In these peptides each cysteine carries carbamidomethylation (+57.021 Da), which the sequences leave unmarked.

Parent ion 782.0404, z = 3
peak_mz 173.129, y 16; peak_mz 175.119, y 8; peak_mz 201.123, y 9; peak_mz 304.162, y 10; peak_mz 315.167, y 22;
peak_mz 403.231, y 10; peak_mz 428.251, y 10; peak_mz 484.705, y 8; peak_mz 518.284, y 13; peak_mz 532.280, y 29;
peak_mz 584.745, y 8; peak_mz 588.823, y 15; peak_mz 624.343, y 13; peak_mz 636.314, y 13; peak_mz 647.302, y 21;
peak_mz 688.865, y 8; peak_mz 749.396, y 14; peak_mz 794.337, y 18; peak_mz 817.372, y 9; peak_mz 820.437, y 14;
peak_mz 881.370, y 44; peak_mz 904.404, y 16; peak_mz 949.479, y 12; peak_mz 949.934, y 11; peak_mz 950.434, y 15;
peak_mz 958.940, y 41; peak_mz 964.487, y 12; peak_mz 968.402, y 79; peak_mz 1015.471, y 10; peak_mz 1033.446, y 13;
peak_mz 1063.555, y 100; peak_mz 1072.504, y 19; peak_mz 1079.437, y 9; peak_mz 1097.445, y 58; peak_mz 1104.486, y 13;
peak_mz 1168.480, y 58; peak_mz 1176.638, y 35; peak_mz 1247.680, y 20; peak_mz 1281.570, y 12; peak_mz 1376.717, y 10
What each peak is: y1 +R at 175.12 | y2 +E at 304.16 | y3 +V at 403.23 | y5 +DE at 647.30 | y6 +M[Oxidation] at 794.34 | y7 +S at 881.37 | y8 +S at 968.40 | y8^2 at 484.71 | y9 +E at 1097.45 | y10 +A at 1168.48 | y10^2 at 584.75 | y11 +I at 1281.57 | y18^2 at 958.94 | y20^2 +NL at 1072.50 | b2 +SL at 201.12 | b3 +N at 315.17 | b4 +L at 428.25 | b8 at 820.44 | b10 +SG at 964.49 | b11 +V at 1063.56 | b12 +I at 1176.64 | b12^2 at 588.82 | b13 +A at 1247.68 | b13^2 at 624.34 | b14 +E at 1376.72 | b14^2 at 688.87 | y7-64 at 817.37 | y8-64 at 904.40 | y9-64 at 1033.45 | y9-18 at 1079.44 | y10-64 at 1104.49 | y18-18^2 at 949.93 | y18-17^2 at 950.43 | a2 at 173.13
Proposed peptides:
1. SLNLPGHTSGVIAESSM[Oxidation]DEVER - near certain, 99%
Precursor error: -0.8 ppm
Intensity explained: 89%
Bonds covered: 15 of 21
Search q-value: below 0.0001
Protein: Uncharacterized protein (FEAC_13850, A0A0D8FUC5)
Protein positions: 148-169
Protein's organism: Ferrimicrobium acidiphilum

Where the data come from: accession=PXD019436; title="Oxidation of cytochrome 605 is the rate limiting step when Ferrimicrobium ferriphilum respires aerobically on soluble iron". The sample comes from Ferrimicrobium acidiphilum DSM 19497. Sample details: strain: DSM 19497; material: cells. Peptides were generated by digestion with trypsin. Precursors were fragmented using HCD; instrument: Orbitrap Fusion.